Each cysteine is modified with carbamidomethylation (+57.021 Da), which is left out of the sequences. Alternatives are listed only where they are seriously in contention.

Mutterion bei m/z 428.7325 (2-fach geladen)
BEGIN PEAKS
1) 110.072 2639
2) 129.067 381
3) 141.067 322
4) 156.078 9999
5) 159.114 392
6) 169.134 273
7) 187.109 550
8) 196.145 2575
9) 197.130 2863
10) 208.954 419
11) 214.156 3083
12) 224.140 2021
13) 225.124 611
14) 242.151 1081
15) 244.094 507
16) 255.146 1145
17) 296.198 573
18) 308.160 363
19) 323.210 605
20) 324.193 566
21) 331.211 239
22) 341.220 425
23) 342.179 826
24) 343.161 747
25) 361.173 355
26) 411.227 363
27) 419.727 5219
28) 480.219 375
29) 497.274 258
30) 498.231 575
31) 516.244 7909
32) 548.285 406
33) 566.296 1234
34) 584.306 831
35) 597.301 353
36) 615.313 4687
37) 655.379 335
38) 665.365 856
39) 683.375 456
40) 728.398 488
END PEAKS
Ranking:
  QLVSSSVH (confidence 99%)
Monoisotopic mass: 855.4450 Da
Mass error: +6.3 ppm
Matched intensity: 79%
Protein: Cdc42 effector protein 4 (CDC42EP4, Q9H3Q1)
Measured neutral mass: 855.450 Da
Residues the ladder does not order: none
Ion assignments: 110.07 -> imm H, 156.08 -> y1, 159.11 -> internal VS-CO, 187.11 -> internal VS, 214.16 -> a2, 224.14 -> b2-H2O, 225.12 -> b2-NH3, 242.15 -> b2, 255.15 -> y2, 308.16 -> y6 2+, 323.21 -> b3-H2O, 324.19 -> b3-NH3, 341.22 -> b3, 342.18 -> y3, 361.17 -> internal VSSS, 411.23 -> b4-NH3, 419.73 -> precursor-H2O 2+, 497.27 -> b5-H2O, 498.23 -> y5-H2O, 516.24 -> y5, 584.31 -> b6-H2O, 597.30 -> y6-H2O, 615.31 -> y6, 683.38 -> b7-H2O, 728.40 -> y7

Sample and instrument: Organism(s): Homo sapiens. The fragments were produced by HCD.